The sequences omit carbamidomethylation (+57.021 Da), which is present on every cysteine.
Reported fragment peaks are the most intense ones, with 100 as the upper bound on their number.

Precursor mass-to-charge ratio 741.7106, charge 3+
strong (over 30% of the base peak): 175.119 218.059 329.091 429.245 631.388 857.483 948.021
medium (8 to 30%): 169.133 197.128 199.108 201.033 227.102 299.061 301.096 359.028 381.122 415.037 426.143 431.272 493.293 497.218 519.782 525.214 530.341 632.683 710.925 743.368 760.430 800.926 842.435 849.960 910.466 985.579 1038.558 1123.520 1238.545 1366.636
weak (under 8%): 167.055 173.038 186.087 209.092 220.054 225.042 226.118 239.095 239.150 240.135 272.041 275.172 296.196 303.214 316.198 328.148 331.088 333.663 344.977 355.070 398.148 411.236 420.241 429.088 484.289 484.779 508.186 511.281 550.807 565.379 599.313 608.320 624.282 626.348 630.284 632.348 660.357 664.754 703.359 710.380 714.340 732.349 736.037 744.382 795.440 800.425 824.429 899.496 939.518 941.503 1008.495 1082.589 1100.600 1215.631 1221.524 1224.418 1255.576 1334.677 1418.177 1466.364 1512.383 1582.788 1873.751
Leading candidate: CGQ(-nh3)PVVLRDDDKPETVQKR
ID confidence: 0.75
Not ruled out: something else - 0.25
Explained peaks: 169.133 int PV-28, 175.119 y1, 197.128 int PV, 199.108 int PE-28, 209.092 int Q(-nh3)P, 218.059 b2, 227.102 int PE, 296.196 int PVV, 301.096 a3, 303.214 y2, 316.198 y5^2+, 328.148 int PET, 329.091 b3, 398.148 a4, 420.241 y7-18^2+, 426.143 b4, 429.245 y7^2+, 431.272 y3, 484.289 y8-18^2+, 484.779 y8-17^2+, 493.293 y8^2+, 497.218 a5, 508.186 b5-17, 525.214 b5, 530.341 y4, 550.807 y9^2+, 565.379 int PVVLR, 599.313 y10-18^2+, 608.320 y10^2+, 624.282 b6, 631.388 y5, 632.348 y16^3+, 732.349 b13^2+, 736.037 parent-17^3+, 760.430 y6, 800.425 y13^2+, 800.926 y13^2+ isotope, 849.960 y14^2+, 857.483 y7, 899.496 y15^2+, 948.021 y16^2+, 985.579 y8, 1008.495 b9, 1082.589 y9-18, 1100.600 y9, 1123.520 b10, 1215.631 y10, 1221.524 b11-17, 1238.545 b11, 1366.636 b12

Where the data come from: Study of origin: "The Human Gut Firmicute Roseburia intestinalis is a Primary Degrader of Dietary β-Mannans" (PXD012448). Derived from Roseburia intestinalis L1-82. Experimental condition: strain: L1-82; genome: PRJNA30005; medium: YCFA with 0.5% glucose; time: mid-exponential phase. enzyme=trypsin. Mass spectrometer: Q Exactive. Fragmentation method: HCD.